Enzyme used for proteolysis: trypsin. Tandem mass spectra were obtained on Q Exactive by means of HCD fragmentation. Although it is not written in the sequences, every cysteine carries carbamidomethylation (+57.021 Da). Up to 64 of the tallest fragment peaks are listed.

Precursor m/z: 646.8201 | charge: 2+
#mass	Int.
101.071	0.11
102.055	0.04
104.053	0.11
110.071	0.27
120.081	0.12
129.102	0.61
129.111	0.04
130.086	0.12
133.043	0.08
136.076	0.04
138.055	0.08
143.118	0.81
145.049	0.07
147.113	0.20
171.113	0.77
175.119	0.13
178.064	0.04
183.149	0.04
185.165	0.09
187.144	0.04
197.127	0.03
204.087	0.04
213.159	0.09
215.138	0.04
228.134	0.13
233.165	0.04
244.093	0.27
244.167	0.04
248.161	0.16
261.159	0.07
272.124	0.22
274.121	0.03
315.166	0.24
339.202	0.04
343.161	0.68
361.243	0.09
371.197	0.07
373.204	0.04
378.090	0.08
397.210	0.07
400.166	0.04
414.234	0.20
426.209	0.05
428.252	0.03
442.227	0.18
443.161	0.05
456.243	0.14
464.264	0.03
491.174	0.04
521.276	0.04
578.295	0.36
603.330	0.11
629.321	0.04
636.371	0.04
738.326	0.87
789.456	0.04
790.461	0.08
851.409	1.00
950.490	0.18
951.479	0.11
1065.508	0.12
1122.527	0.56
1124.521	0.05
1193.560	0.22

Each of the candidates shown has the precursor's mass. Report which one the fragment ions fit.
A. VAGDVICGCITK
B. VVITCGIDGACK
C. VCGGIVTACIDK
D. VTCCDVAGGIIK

Answer: A, VAGDVICGCITK.

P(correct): 99%
Interpreted peaks: 851.409 is y_7, 738.326 is y_6, 143.118 is a_2, 171.113 is b_2, 343.161 is b_4, 129.102 is y_1-H2O, 1122.527 is y_10, 578.295 is y_5, 244.093 is internal-AGD, 315.166 is a_4, 1193.560 is y_11, 272.124 is internal-GDV, 147.113 is y_1, 414.234 is a_5, 950.490 is y_8, 442.227 is b_5, 248.161 is y_2, 228.134 is b_3, 130.086 is y_1-NH3, 1065.508 is y_9, 361.243 is y_3, 185.165 is internal-VI-CO, 213.159 is internal-VI, 133.043 is C(cam) immonium, 378.090 is internal-CGC, 426.209 is y_7(2+), 215.138 is internal-IT, 521.276 is y_4, 187.144 is internal-IT-CO, 491.174 is internal-ICGC, 197.127 is internal-IT-H2O, 274.121 is internal-IC